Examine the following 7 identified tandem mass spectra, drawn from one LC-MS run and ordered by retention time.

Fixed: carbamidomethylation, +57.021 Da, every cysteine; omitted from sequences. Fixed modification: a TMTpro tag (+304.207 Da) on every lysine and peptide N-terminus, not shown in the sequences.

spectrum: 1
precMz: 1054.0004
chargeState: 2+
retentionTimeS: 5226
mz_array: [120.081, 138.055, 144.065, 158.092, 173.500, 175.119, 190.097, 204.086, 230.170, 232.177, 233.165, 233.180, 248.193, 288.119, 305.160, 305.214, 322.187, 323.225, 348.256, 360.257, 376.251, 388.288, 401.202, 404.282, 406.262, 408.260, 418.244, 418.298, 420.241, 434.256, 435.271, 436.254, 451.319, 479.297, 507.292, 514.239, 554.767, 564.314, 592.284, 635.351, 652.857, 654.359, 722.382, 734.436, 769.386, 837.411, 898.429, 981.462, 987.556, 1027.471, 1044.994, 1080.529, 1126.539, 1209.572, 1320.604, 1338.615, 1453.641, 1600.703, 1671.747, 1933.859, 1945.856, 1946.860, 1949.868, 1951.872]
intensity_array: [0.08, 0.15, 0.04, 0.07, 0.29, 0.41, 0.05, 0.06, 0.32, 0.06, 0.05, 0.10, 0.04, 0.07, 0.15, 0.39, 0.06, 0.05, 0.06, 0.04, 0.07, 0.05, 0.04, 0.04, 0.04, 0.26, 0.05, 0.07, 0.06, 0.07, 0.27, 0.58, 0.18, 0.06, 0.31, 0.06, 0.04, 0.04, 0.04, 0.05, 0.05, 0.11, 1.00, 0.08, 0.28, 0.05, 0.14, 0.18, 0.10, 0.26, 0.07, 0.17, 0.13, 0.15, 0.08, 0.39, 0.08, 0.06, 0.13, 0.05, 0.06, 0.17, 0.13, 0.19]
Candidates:
1. MAFDEEVGSDSAELFR (almost certain)
Interpreted peaks:
  120.081 imm. F
  158.092 y1-NH3
  175.119 y1
  288.119 int SAE
  305.160 y2-NH3
  305.214 whole tag
  322.187 y2
  401.202 int SAEL
  408.260 a1
  418.244 y3-NH3
  435.271 y3
  436.254 b1
  479.297 a2
  507.292 b2
  564.314 y4
  635.351 y5
  654.359 b3
  722.382 y6
  769.386 b4
  837.411 y7
  898.429 b5
  981.462 y9
  1027.471 b6
  1044.994 precursor-H2O^2
  1080.529 y10
  1126.539 b7
  1209.572 y11
  1320.604 y12-H2O
  1338.615 y12
  1453.641 y13
  1600.703 y14
  1671.747 y15

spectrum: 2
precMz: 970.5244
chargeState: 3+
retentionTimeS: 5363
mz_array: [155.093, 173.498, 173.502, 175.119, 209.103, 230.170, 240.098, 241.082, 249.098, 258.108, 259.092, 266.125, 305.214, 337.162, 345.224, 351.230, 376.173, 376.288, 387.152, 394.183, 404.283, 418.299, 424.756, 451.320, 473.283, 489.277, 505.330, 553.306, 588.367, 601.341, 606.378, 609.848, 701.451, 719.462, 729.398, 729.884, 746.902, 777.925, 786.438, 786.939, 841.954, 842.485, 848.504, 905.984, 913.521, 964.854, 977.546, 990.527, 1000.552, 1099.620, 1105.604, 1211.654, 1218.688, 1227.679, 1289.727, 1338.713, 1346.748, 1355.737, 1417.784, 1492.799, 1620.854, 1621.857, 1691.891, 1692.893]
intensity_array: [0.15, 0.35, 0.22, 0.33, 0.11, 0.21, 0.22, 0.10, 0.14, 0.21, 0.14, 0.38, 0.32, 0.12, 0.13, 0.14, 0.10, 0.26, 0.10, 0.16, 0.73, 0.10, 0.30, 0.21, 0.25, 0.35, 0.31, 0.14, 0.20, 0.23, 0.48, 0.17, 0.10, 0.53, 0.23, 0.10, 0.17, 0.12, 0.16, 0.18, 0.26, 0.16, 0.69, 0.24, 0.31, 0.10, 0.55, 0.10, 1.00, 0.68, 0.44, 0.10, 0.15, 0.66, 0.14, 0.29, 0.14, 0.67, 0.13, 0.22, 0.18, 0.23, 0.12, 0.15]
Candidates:
1. VTTLEEQLAGAHQQVSALQQGAGIR (almost certain)
Interpreted peaks:
  175.119 y1
  209.103 int AH
  240.098 int EQ-H2O
  241.082 int EE-H2O
  258.108 int EQ
  259.092 int EE
  266.125 int HQ
  305.214 whole tag
  337.162 int AHQ
  345.224 y3
  376.288 a1
  387.152 int EEQ
  394.183 int HQQ
  404.283 b1
  473.283 y5
  505.330 b2
  588.367 b3-H2O
  601.341 y6
  606.378 b3
  701.451 b4-H2O
  719.462 b4
  729.398 y7
  746.902 y14^2
  777.925 b12^2
  841.954 b13^2
  842.485 y8
  848.504 b5
  905.984 b14^2
  913.521 y9
  964.854 precursor-NH3^3
  977.546 b6
  990.527 b16-NH3^2
  1000.552 y10
  1099.620 y11
  1105.604 b7
  1218.688 b8
  1227.679 y12
  1289.727 b9
  1338.713 y13-NH3
  1346.748 b10
  1355.737 y13
  1417.784 b11
  1492.799 y14
  1620.854 y16
  1621.857 y16+i
  1691.891 y17
  1692.893 y17+i

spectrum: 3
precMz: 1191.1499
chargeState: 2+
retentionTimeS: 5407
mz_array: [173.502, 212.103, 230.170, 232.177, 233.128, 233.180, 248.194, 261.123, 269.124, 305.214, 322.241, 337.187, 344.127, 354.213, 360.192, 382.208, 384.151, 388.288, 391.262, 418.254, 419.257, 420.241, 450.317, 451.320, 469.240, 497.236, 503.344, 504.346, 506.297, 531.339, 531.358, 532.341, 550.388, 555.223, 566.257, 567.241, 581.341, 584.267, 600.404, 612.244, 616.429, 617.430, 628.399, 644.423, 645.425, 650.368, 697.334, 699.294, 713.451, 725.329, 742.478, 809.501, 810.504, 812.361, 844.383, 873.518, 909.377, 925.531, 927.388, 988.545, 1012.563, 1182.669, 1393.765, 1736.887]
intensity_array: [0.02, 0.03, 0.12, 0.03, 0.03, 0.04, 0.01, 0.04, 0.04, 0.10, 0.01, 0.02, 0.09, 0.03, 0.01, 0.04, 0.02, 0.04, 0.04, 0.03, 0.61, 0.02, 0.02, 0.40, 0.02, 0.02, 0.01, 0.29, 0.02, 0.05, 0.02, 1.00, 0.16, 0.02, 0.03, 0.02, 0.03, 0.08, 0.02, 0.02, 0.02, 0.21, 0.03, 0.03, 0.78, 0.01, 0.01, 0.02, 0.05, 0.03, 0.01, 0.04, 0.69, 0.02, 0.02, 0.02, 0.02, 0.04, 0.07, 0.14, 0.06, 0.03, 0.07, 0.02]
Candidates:
1. NLIPMDPNGLSDPYVK (almost certain)
Interpreted peaks:
  212.103 int PN
  233.128 int PY-CO
  261.123 int PY
  269.124 int PNG
  305.214 whole tag
  344.127 int PMD
  360.192 int PYV
  382.208 int PNGL
  384.151 int DPNG
  391.262 a1
  419.257 b1
  451.320 y1
  469.240 int PNGLS
  504.346 a2
  532.341 b2
  550.388 y2
  555.223 int PMDPN
  584.267 int PNGLSD
  612.244 int PMDPNG
  617.430 a3
  628.399 b3-NH3
  645.425 b3
  713.451 y3
  742.478 b4
  810.504 y4
  873.518 b5
  925.531 y5
  988.545 b6
  1012.563 y6
  1182.669 y8
  1393.765 y10
  1736.887 y13

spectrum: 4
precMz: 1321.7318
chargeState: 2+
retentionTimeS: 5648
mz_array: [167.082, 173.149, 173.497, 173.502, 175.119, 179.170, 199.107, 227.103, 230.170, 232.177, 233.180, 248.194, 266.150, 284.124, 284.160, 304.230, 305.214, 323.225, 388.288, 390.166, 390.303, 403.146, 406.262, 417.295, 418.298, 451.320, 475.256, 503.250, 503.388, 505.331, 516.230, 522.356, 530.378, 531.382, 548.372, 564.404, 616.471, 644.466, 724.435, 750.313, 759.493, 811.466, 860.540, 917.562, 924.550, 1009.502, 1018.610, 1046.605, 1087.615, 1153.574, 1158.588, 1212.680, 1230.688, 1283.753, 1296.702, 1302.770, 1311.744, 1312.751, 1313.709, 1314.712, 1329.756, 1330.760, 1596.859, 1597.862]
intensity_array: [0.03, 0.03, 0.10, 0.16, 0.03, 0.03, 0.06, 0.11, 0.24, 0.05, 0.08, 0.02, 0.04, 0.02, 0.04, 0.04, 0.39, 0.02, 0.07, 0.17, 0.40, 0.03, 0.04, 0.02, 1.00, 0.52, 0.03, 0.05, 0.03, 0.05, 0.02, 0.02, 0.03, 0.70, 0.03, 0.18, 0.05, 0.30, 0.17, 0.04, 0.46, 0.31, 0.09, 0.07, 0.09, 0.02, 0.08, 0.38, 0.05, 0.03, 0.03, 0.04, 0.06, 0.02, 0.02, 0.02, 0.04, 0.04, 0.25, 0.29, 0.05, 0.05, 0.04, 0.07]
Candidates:
1. ILIDTGEPSVPEYISCLK (almost certain)
Interpreted peaks:
  199.107 int EP-CO
  227.103 int EP
  266.150 int PSV-H2O
  284.124 int GEP
  284.160 int PSV
  305.214 whole tag
  390.166 int PEY
  390.303 a1
  403.146 int DTGE
  418.298 b1
  451.320 y1
  503.250 int PEYI
  503.388 a2
  531.382 b2
  564.404 y2
  616.471 a3
  644.466 b3
  724.435 y3
  750.313 int PEYISC
  759.493 b4
  811.466 y4
  860.540 b5
  917.562 b6
  924.550 y5
  1018.610 a7
  1046.605 b7
  1087.615 y6
  1212.680 b9-H2O
  1230.688 b9
  1311.744 b10-H2O
  1312.751 b10-H2O+i
  1313.709 y8
  1314.712 y8+i
  1329.756 b10
  1330.760 b10+i
  1596.859 y11
  1597.862 y11+i

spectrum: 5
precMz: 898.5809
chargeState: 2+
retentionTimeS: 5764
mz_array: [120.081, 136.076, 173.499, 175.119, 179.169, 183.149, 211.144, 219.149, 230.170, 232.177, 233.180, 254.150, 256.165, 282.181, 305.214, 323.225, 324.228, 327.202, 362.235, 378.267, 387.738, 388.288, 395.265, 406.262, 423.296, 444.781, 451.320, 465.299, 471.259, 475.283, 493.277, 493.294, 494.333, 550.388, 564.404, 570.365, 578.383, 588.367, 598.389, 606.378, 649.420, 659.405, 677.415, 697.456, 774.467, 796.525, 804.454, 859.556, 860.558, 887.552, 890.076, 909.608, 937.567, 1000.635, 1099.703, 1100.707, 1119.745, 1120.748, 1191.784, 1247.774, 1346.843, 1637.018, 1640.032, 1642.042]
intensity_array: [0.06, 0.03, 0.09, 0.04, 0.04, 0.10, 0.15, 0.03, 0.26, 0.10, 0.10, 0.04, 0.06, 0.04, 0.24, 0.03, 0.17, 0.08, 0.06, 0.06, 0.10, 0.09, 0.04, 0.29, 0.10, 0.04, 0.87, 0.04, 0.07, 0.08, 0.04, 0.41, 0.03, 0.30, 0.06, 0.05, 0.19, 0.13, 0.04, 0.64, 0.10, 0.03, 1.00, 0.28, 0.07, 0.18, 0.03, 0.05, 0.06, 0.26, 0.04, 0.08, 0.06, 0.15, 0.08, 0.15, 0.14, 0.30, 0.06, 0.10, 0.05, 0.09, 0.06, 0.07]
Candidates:
1. TSLAPIIVFVK (almost certain)
Interpreted peaks:
  120.081 imm. F
  183.149 int PI-CO
  211.144 int PI
  282.181 int LAP
  305.214 whole tag
  324.228 int PII
  378.267 a1
  395.265 int LAPI
  406.262 b1
  423.296 int PIIV
  451.320 y1
  465.299 a2
  475.283 b2-H2O
  493.294 b2
  550.388 y2
  570.365 int PIIVF
  578.383 a3
  588.367 b3-H2O
  606.378 b3
  649.420 a4
  659.405 b4-H2O
  677.415 b4
  697.456 y3
  774.467 b5
  796.525 y4
  859.556 a6
  887.552 b6
  909.608 y5
  1000.635 b7
  1099.703 b8
  1119.745 y7

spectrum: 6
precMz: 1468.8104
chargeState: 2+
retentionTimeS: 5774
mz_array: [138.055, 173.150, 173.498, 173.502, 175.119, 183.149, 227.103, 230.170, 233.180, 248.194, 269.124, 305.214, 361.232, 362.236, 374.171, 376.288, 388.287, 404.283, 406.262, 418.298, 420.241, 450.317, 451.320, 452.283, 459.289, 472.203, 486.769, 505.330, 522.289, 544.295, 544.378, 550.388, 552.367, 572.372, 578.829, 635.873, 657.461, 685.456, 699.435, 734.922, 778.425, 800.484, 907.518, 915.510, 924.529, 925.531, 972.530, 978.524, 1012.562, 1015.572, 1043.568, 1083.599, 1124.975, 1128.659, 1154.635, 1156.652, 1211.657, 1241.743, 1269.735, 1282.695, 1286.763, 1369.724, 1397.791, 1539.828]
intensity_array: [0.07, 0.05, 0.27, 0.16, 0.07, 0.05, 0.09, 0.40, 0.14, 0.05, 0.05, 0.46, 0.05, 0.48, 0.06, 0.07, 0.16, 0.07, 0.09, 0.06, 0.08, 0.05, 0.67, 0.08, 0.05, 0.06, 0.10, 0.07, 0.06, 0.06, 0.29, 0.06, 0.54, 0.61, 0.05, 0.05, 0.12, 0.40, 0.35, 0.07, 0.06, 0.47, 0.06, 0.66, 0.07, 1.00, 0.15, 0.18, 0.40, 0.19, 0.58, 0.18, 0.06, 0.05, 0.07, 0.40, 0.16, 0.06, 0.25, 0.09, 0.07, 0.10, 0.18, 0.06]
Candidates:
1. GPLLDDGALLQAVSAGAASPEFTK (almost certain)
Interpreted peaks:
  227.103 int PE
  305.214 whole tag
  362.236 b1
  374.171 int PEF
  451.320 y1
  459.289 b2
  544.378 a3
  552.367 y2
  572.372 b3
  657.461 a4
  685.456 b4
  699.435 y3
  800.484 b5
  907.518 y5-H2O
  915.510 b6
  925.531 y5
  972.530 b7
  1012.562 y6
  1015.572 a8
  1043.568 b8
  1083.599 y7
  1128.659 a9
  1154.635 y8
  1156.652 b9
  1211.657 y9
  1241.743 a10
  1269.735 b10
  1282.695 y10
  1369.724 y11
  1397.791 b11
  1539.828 y13

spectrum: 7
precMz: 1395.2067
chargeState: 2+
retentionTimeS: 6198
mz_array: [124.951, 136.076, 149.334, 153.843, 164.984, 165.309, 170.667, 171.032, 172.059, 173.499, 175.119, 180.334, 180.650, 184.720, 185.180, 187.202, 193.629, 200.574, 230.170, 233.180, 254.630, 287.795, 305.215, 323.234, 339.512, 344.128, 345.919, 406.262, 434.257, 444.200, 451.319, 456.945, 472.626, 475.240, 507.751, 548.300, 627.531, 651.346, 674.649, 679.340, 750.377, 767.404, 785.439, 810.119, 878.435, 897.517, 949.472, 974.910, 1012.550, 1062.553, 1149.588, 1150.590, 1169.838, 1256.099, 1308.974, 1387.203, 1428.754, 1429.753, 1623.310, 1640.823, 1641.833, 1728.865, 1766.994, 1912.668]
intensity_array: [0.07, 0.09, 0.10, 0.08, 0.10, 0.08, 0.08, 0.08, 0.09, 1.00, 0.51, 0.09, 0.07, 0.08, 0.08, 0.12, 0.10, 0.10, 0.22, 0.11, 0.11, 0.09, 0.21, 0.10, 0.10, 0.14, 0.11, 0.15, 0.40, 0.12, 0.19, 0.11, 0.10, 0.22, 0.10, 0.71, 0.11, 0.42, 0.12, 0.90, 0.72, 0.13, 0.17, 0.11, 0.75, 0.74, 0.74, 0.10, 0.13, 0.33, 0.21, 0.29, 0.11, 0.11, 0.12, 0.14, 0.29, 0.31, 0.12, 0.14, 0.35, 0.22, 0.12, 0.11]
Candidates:
1. ENMAQALSPDMLATDLAYYLVR (almost certain)
Interpreted peaks:
  136.076 imm. Y
  175.119 y1
  305.215 whole tag
  344.128 int PDM
  406.262 a1
  434.257 b1
  548.300 b2
  651.346 a3
  679.340 b3
  750.377 b4
  767.404 y6-NH3
  878.435 b5
  897.517 y7
  949.472 b6
  1012.550 y8
  1062.553 b7
  1149.588 b8
  1150.590 b8+i
  1428.754 y12
  1429.753 y12+i
  1640.823 y14

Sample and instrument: The biological source of the sample is Rattus norvegicus. Sample details: material: whole brain. Proteins were digested with trypsin. Note that the data were acquired on Orbitrap Fusion with HCD fragmentation.